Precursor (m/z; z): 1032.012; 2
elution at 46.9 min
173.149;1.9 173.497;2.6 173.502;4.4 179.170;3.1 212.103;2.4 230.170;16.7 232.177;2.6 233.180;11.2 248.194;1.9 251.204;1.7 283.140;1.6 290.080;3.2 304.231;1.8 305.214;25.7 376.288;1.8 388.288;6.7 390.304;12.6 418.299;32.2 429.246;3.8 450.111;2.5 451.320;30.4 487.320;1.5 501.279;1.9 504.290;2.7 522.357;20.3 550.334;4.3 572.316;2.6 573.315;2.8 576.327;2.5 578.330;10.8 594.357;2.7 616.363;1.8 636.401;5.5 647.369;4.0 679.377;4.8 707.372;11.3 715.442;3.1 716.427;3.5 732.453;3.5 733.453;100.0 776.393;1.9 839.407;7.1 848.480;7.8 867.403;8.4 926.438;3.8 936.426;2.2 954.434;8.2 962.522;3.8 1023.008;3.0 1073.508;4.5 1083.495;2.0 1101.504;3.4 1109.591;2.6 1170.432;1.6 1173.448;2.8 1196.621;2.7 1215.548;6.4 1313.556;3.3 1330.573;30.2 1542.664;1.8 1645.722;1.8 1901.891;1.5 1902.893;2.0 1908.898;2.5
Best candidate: [+304.2071]-LC[+57.0215]EC[+57.0215]SFNDPNAK[+304.2071]
Confidence: confident, 99%
Lower-ranked matches: none found
Modifications: a TMTpro tag on the N-terminus, carbamidomethylation on C2, carbamidomethylation on C4 and a TMTpro tag on K12 | Molecular formula: C75[13C]14H141N19[15N]4O28S2 | Theoretical neutral mass: 2062.0109 Da | Matched intensity: 79% | Bonds covered: 11 of 11 | Source protein: Zinc finger RNA-binding protein (Zfr, Q562A2) | Protein's organism: Rattus norvegicus | Neutral mass: 2062.009 Da
Marked peaks: 733.453 (y4); 418.299 (b1); 451.320 (y1); 1330.573 (b8); 305.214 (cleaved tag); 522.357 (y2); 390.304 (a1); 707.372 (b3); 578.330 (b2); 867.403 (b4); 954.434 (b5); 848.480 (y5); 839.407 (a4); 1215.548 (b7); 636.401 (y3); 679.377 (a3); 1073.508 (a6); 550.334 (a2); 962.522 (y6); 926.438 (a5); 716.427 (y4-NH3); 1101.504 (b6); 1313.556 (b8-NH3); 290.080 (int(C[+57.0215]E)); 715.442 (y4-H2O); 1023.008 (p-H2O++); 1196.621 (y8); 1109.591 (y7); 450.111 (int(C[+57.0215]EC[+57.0215])); 212.103 (int(PN)); 936.426 (b5-H2O); 1083.495 (b6-H2O); 1645.722 (y11); 283.140 (int(PNA))

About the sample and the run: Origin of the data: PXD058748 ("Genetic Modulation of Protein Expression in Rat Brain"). The material is from Rattus norvegicus. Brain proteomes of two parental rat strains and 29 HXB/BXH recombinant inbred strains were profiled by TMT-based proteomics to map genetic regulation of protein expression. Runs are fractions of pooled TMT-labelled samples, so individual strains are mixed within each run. Conditions of this sample: material: whole brain. The protease here was trypsin. Fragment spectra were generated by HCD and measured on Orbitrap Fusion.